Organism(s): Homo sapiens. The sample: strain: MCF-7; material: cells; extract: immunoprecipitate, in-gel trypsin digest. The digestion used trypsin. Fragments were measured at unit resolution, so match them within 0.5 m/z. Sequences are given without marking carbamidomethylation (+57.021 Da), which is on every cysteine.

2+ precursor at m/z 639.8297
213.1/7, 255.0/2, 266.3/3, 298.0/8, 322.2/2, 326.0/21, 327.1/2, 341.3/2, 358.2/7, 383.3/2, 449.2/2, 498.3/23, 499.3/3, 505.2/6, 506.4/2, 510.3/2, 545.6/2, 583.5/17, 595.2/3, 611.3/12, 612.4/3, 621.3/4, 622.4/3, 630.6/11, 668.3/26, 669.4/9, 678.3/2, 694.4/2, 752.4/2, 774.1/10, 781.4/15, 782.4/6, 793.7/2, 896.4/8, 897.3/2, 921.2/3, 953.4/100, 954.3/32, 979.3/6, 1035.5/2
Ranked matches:
1) (+26)-LWGDIYFNPK | more likely than not, 80%
2) anything else | less likely, 20%
Annotated peaks:
| m/z | ion |
|---|---|
| 953.4 | y8 |
| 954.3 | y8 13C |
| 668.3 | y5 |
| 498.3 | b4 |
| 326.0 | b2 |
| 781.4 | y6 |
| 611.3 | b5 |
| 630.6 | precursor-H2O++ |
| 774.1 | b6 |
| 669.4 | y5 13C |
| 298.0 | a2 |
| 896.4 | y7 |
| 358.2 | y3 |
| 782.4 | y6 13C |
| 505.2 | y4 |
| 921.2 | b7 |
| 612.4 | b5 13C |
| 499.3 | b4 13C |
| 383.3 | b3 |
| 1035.5 | b8 |
| 897.3 | y7 13C |
| 506.4 | y4 13C |